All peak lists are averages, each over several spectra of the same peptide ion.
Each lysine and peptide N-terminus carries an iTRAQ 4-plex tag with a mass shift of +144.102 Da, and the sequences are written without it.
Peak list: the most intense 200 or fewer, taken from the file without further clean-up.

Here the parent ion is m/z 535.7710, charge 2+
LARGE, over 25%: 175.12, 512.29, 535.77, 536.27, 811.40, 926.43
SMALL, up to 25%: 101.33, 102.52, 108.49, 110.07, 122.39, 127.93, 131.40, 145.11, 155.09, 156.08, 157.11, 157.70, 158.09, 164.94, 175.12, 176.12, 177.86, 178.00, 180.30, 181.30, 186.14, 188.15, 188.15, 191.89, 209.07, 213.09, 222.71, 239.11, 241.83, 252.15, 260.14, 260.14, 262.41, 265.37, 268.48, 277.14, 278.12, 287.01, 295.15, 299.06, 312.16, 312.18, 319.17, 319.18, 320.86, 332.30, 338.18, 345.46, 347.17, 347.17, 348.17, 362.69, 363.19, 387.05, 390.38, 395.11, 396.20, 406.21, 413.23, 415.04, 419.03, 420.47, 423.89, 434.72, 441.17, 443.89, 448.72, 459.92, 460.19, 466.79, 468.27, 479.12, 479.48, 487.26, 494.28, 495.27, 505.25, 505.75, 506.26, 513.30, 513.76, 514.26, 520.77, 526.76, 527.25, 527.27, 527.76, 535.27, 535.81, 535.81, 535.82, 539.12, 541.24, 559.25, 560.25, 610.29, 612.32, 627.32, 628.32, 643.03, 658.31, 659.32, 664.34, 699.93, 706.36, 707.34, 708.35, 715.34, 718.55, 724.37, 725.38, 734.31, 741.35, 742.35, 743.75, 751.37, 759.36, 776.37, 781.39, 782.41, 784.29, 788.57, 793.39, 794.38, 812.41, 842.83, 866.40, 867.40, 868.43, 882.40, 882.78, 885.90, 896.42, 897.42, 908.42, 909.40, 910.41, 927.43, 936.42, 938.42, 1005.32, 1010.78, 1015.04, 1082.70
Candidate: DSPDVTHR
Confidence: 0.99
Modifications: only the fixed ones
Elemental formula: C41[13C]3H71N14[15N]O16
Residues the ladder does not order: none
Explained peaks: 110.07 = imm(H), 145.11 = intact tag, 157.11 = y1-H2O, 158.09 = y1-NH3, 175.12 = y1, 176.12 = y1 13C, 213.09 = internal PD, 239.11 = internal TH, 260.14 = b1, 295.15 = y2-NH3, 312.16 = internal PDV, 312.18 = y2, 319.17 = a2, 338.18 = internal VTH, 347.17 = b2, 348.17 = b2 13C, 362.69 = y6++, 363.19 = y6++ 13C, 396.20 = y3-NH3, 406.21 = y7++, 413.23 = y3, 448.72 = b7++, 494.28 = y4-H2O, 495.27 = y4-NH3, 512.29 = y4, 513.30 = y4 13C, 526.76 = prec-H2O++, 527.25 = prec-NH3++, 527.27 = prec-H2O++ 13C, 527.76 = prec-NH3++ 13C, 535.77 = prec++, 541.24 = b4-H2O, 559.25 = b4, 560.25 = b4 13C, 610.29 = y5-NH3, 627.32 = y5, 628.32 = y5 13C, 658.31 = b5, 659.32 = b5 13C, 706.36 = y6-H2O, 707.34 = y6-NH3, 708.35 = y6-NH3 13C, 724.37 = y6, 725.38 = y6 13C, 741.35 = b6-H2O, 742.35 = b6-H2O 13C, 759.36 = b6, 793.39 = y7-H2O, 794.38 = y7-NH3, 811.40 = y7, 812.41 = y7 13C, 868.43 = a7, 896.42 = b7, 897.42 = b7 13C

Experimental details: Source organism: Plasmodium falciparum. The experiment used HCD for fragmentation.